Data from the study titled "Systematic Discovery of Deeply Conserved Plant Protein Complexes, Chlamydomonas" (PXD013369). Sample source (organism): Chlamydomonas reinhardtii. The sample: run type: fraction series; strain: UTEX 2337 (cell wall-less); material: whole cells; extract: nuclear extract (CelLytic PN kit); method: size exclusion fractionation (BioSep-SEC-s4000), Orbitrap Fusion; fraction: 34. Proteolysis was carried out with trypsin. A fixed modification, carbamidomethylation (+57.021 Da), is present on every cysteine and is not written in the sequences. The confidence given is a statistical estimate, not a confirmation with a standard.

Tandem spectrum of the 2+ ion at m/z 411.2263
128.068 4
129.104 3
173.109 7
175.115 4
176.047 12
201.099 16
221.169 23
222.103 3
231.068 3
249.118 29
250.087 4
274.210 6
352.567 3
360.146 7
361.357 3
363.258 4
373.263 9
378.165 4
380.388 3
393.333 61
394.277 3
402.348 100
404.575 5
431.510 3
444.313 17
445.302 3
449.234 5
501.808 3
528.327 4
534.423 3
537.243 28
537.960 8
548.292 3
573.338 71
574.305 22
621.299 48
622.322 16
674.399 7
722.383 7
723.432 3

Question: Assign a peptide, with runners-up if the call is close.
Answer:
1. FTEAVVR (prob. 0.99)

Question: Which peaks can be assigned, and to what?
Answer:
175.115 y1
249.118 b2
360.146 b3-H2O
373.263 y3
378.165 b3
548.292 b5
573.338 y5
674.399 y6